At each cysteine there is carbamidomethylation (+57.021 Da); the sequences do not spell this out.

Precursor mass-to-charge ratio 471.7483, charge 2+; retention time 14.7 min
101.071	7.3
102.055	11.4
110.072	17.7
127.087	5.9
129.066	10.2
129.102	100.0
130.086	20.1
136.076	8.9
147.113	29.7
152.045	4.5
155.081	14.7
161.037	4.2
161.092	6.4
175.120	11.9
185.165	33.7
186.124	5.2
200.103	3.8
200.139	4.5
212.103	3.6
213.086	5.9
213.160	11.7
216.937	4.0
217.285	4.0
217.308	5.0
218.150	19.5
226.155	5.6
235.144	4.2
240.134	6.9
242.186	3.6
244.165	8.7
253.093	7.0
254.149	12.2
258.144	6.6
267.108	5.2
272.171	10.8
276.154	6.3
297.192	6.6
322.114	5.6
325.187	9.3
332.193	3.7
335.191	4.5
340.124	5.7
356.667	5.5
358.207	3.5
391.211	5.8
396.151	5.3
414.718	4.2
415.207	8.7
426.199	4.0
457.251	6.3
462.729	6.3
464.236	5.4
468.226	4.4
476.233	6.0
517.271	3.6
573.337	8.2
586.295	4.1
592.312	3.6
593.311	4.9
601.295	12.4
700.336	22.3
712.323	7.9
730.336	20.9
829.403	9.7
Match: LVEHESTK - 99%
Molecular formula: C40H67N11O15; Error: +0.3 ppm; Explained intensity: 50%; Backbone bonds with an ion: 6 of 7; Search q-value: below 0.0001; Order taken from the database: S6-T7
Explained peaks:
| m/z | ion |
|---|---|
| 129.102 | y1-H2O |
| 185.165 | a2 |
| 147.113 | y1 |
| 730.336 | y6 |
| 130.086 | y1-NH3 |
| 110.072 | imm H |
| 601.295 | y5 |
| 213.160 | b2 |
| 102.055 | imm E |
| 829.403 | y7 |
| 415.207 | y7++ |
| 712.323 | y6-H2O |
| 240.134 | b4++ |
| 356.667 | y6-H2O++ |
| 464.236 | y4 |
| 396.151 | int. EHE |
| 335.191 | y3 |

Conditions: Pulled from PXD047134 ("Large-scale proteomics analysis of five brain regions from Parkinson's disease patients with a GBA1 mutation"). Species sampled: Homo sapiens. Sample details: material: brain tissue; clinical group: idiopathic Parkinson's disease. The proteins were cleaved with trypsin. Run on Q Exactive HF, fragmented with HCD.